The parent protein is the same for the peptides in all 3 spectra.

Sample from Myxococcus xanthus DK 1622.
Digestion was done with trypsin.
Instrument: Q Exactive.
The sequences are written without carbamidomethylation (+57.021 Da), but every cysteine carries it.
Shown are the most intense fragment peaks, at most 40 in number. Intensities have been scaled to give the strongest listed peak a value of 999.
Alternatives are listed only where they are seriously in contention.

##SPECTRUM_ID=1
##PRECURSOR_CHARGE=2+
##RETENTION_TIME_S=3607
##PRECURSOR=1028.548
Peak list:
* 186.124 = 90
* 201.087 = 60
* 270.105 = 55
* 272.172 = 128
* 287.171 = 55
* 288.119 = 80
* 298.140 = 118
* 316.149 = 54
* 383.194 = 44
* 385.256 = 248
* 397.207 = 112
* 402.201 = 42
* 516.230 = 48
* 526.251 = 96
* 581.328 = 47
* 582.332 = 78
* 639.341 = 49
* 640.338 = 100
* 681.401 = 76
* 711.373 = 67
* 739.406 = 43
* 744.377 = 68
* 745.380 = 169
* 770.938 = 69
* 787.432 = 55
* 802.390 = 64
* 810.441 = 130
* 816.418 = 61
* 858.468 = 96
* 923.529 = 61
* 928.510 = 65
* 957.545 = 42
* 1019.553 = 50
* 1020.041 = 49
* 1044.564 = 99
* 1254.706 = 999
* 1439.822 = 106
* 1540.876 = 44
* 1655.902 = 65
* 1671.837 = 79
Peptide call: AESIDTGKPLSVASTVDIPR, probability 99%
Labelled peaks:
y2+: 272.172
y3+: 385.256
y7+: 787.432
y8+: 858.468
y9+: 957.545
y10+: 1044.564
y12+: 1254.706
y14+: 1439.822
y15+: 1540.876
y15++: 770.938
y16+: 1655.902
y18++: 928.510
b2+: 201.087
b3+: 288.119
b5+: 516.230
b8+: 802.390
b17+: 1671.837
b3-H2O+: 270.105
b4-H2O+: 383.194
precursor-H2O++: 1019.553
precursor-NH3++: 1020.041
internal-GK: 186.124
internal-TGK: 287.171
internal-SID-H2O: 298.140
internal-SID: 316.149
internal-DTGK: 402.201

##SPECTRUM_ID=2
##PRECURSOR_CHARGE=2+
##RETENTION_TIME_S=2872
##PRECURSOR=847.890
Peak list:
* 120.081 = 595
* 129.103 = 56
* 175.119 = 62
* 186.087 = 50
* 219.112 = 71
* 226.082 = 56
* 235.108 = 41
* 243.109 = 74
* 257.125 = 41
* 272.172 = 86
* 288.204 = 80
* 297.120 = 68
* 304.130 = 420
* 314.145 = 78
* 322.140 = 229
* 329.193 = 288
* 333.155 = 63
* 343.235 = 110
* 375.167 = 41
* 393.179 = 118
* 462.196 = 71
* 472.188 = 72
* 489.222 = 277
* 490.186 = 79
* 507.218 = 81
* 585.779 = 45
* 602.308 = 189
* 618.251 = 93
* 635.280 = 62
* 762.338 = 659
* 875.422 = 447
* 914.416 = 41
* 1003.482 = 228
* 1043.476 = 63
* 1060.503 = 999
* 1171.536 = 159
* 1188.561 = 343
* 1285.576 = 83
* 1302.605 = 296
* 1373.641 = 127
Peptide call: SSFANQGQICLCGPR, probability 99%
Labelled peaks:
y1+: 175.119
y2+: 272.172
y3+: 329.193
y4+: 489.222
y5+: 602.308
y6+: 762.338
y7+: 875.422
y8+: 1003.482
y9+: 1060.503
y10+: 1188.561
y11+: 1302.605
y12+: 1373.641
b3+: 322.140
b4+: 393.179
b5+: 507.218
b6+: 635.280
y9-NH3+: 1043.476
y10-NH3+: 1171.536
y11-NH3+: 1285.576
b3-H2O+: 304.130
b4-H2O+: 375.167
b6-NH3+: 618.251
internal-AN: 186.087
internal-FA: 219.112
internal-SF: 235.108
internal-NQ: 243.109
internal-ANQ: 314.145
internal-FAN: 333.155
imm(F): 120.081

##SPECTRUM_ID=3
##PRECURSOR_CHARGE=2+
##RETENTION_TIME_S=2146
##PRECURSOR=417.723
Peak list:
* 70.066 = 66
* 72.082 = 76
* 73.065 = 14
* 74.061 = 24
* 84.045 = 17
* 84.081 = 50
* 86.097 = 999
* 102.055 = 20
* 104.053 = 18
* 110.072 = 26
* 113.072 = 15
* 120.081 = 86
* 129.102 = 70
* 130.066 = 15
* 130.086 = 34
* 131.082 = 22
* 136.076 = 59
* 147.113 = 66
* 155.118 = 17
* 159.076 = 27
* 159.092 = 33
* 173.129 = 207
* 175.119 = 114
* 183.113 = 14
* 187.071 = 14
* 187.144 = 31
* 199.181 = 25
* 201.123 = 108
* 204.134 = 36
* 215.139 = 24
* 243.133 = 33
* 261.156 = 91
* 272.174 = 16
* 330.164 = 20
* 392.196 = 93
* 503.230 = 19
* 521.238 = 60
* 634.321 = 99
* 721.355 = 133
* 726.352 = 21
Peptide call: LSLEMGGK, probability 99%
Labelled peaks:
y1+: 147.113
y2+: 204.134
y3+: 261.156
y4+: 392.196
y5+: 521.238
y6+: 634.321
y7+: 721.355
b2+: 201.123
y1-H2O+: 129.102
y1-NH3+: 130.086
y5-H2O+: 503.230
b2-H2O+: 183.113
a2+: 173.129
internal-LE-CO: 215.139
internal-LE: 243.133
internal-SLE: 330.164
imm(E-H2O): 84.045
imm(K-NH3): 84.081
imm(L/I): 86.097
imm(E): 102.055
imm(M): 104.053

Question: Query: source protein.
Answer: 2-aminomuconic semialdehyde dehydrogenase (MXAN_0921, Q1DDU1).

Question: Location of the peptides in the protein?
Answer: AESIDTGKPLSVASTVDIPR (86-105), LSLEMGGK (245-252), SSFANQGQICLCGPR (273-287).

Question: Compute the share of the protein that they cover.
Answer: 43 of 480 residues (9%).